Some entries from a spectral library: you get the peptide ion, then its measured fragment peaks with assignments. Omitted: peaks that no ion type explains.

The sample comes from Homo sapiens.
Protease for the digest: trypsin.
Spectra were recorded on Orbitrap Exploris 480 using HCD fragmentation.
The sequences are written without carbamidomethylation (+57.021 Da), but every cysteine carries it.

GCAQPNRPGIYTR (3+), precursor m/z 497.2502
537.296	100.00 [y9^2]
636.844	79.93 [y11^2]
601.326	19.84 [y10^2]
218.060	16.54 [b2]
136.076	15.14 [imm. Y]
706.385	13.00 [y6]
175.119	12.72 [y1]
289.098	11.00 [b3]
592.818	9.98 [y10-NH3^2]
190.065	6.12 [a2]
528.788	5.89 [y9-NH3^2]
276.169	5.18 [y2]
133.044	4.33 [imm. C(cam)]
Probability correct: 0.99

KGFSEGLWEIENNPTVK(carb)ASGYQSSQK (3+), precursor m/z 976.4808
955.446	100.00 [y9]
884.411	84.65 [y8]
1126.551	56.91 [y10]
1504.710	49.20 [b13]
797.374	42.65 [y7]
1147.577	41.71 [b10]
712.361	35.25 [y13^2]
449.232	31.38 [y4]
752.856	30.05 [b13^2]
905.452	29.24 [b8]
1034.489	28.64 [b9]
719.371	28.55 [b7]
1423.709	26.56 [y13]
1109.521	26.11 [y10-NH3]
1276.624	22.29 [b11]
1390.674	18.15 [b12]
1225.612	15.61 [y11]
703.850	15.24 [y13-NH3^2]
740.360	14.06 [y6]
744.337	13.83 [b13-NH3^2]
1487.695	13.29 [b13-NH3]
1406.677	13.19 [y13-NH3]
577.288	13.15 [y5]
842.909	12.52 [b15-H2O^2]
695.840	12.35 [b12^2]
171.112	9.23 [internal-GL]
1801.843	9.22 [b16]
129.103	8.44 [y1-H2O]
Probability correct: 0.90

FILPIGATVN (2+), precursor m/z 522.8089
133.061	100.00 [y1]
233.164	42.99 [a2]
261.159	39.23 [b2]
120.081	19.84 [imm. F]
339.202	14.39 [internal-PIGA]
795.474	12.57 [b8-H2O]
183.149	12.55 [internal-LP-CO]
232.128	11.79 [y2]
201.123	10.99 [internal-TV]
173.128	10.54 [internal-TV-CO]
671.367	9.70 [y7]
268.166	9.39 [internal-PIG]
211.145	7.11 [internal-LP]
440.251	6.04 [internal-PIGAT]
712.434	5.75 [b7]
641.395	5.61 [b6]
813.490	5.58 [b8]
374.244	5.06 [b3]
333.176	4.10 [y3]
329.181	4.04 [internal-GATV]
471.297	3.75 [b4]
584.380	3.40 [b5]
116.034	3.16 [y1-NH3]
215.102	2.89 [y2-NH3]
Probability correct: 0.99